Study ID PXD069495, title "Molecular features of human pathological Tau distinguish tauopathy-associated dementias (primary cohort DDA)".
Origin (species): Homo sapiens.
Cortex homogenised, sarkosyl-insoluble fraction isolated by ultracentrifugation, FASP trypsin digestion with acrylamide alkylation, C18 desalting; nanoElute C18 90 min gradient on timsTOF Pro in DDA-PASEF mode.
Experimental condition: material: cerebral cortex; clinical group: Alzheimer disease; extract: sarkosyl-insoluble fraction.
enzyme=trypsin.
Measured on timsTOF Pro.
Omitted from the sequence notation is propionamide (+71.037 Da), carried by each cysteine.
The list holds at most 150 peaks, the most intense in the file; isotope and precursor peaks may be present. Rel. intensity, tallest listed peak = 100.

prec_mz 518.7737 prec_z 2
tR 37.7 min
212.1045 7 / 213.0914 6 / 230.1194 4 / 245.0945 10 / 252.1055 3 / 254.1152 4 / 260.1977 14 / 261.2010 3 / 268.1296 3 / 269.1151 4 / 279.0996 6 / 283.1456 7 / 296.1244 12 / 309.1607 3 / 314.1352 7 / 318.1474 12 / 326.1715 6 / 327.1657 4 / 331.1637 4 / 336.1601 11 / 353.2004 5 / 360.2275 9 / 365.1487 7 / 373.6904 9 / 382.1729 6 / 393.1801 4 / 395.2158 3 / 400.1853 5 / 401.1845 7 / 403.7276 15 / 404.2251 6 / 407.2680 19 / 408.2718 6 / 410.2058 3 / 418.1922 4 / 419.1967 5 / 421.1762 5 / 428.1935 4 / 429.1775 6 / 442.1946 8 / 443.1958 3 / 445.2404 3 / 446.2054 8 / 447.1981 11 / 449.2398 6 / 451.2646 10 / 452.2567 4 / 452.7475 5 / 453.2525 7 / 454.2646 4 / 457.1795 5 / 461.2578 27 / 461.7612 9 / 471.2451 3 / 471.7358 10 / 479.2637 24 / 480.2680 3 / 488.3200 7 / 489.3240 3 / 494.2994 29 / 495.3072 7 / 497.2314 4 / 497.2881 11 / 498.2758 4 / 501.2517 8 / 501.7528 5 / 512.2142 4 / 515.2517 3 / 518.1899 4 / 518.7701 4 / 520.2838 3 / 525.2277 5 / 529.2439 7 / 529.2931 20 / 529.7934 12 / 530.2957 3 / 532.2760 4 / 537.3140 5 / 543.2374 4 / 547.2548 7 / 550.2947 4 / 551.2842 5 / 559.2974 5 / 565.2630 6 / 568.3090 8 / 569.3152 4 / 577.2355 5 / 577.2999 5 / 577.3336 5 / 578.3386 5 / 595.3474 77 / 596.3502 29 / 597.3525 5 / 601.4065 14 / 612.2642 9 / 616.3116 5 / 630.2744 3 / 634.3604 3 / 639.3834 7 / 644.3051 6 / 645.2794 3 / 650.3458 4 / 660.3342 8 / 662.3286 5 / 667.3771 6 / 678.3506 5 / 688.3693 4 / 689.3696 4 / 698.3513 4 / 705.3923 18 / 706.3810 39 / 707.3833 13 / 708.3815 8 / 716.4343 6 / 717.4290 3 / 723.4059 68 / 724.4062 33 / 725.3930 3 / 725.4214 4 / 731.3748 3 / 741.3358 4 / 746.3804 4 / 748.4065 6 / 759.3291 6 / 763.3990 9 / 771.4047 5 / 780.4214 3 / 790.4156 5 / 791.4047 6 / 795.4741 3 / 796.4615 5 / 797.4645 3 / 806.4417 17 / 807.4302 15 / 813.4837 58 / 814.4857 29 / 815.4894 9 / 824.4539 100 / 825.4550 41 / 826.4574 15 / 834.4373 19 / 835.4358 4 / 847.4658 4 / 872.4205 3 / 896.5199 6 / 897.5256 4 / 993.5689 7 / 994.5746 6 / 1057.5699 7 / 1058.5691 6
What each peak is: y2 +LK (260.20), y3 +F (407.27), y4 +S (494.30), y5 +T (595.35), y6 +Q (723.41), y7 +T (824.45), y8++ +P (461.26), b3 +DPT (314.14), b4 +Q (442.19), b5 +T (543.24), b6 +S (630.27), y5-H2O (577.33), y6-H2O (705.39), y6-NH3 (706.38), y6-H2O++ (353.20), y7-H2O (806.44), y7-NH3 (807.43), y7-H2O++ (403.73), y8-H2O++ (452.26), y8-NH3++ (452.75), b3-H2O (296.12), b5-H2O (525.23), b6-H2O (612.26), b7-H2O (759.33), b8-H2O (872.42), a5 (515.25), p++ (518.77), internal-PTQ (327.17), internal-TQT (331.16), internal-TQTS (418.19), internal-TSFL (449.24), y2 M+1 (261.20), y7-H2O++ M+1 (404.23), y3 M+1 (408.27), b4 M+1 (443.20), y8++ M+1 (461.76), y4 M+1 (495.31), y5 M+1 (596.35), y5 M+2 (597.35), y6-NH3 M+1 (707.38), y6-NH3 M+2 (708.38), y6 M+1 (724.41), y7 M+1 (825.46), y7 M+2 (826.46)
Candidates, best first:
1. DPTQTSFLK, 99%
Calculated mass: 1035.5237 Da | Matched intensity: 50% | Backbone bonds with an ion: 7 of 8 | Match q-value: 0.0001 | Source protein: Protein NDRG2 (NDRG2, Q9UN36) | Location: 279-287 | Precursor neutral mass: 1035.533 Da